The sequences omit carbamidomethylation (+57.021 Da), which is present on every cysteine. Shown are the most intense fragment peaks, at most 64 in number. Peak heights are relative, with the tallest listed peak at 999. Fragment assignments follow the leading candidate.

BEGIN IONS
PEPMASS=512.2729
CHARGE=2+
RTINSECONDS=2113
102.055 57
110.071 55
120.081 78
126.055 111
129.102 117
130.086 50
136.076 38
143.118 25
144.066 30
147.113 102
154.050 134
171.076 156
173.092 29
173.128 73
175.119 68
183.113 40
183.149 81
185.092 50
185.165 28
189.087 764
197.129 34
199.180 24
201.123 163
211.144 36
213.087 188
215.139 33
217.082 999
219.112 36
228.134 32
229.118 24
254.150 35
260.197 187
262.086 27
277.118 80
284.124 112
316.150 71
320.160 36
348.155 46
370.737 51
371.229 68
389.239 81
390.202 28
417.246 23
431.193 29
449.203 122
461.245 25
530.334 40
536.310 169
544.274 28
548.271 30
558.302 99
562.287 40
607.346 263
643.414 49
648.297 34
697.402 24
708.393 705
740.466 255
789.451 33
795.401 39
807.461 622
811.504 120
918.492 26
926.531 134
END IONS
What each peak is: b2 at 217.082 | a2 at 189.087 | y6 at 708.393 | y7 at 807.461 | y5 at 607.346 | y2 at 260.197 | y4 at 536.310 | int(VT) at 201.123 | int(TAFE) at 449.203 | y1-H2O at 129.102 | y1 at 147.113 | y3 at 389.239 | int(FE) at 277.118 | Imm-F at 120.081 | int(VT-CO) at 173.128 | b3 at 316.150 | y3-H2O at 371.229 | Imm-E at 102.055 | y1-NH3 at 130.086 | int(AFE) at 348.155 | int(VT-H2O) at 183.113 | int(AF) at 219.112 | int(TAF) at 320.160 | y7-H2O at 789.451 | int(TA) at 173.092 | int(FEL) at 390.202 | y8-H2O at 918.492 | int(EV) at 229.118
Match: SEVTAFELK
Probability: 99%
Modified residues: none; Calculated mass: 1022.5284 Da; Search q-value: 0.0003; Protein match: Type I glutamate--ammonia ligase (glnA, A0A2A2ULF5); Position in protein: 439-447; Protein's organism: Streptomyces albidoflavus; Residues the ladder does not order: S1-E2

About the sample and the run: Proteolytic enzyme: trypsin. Data were collected with HCD fragmentation on Orbitrap Exploris 480.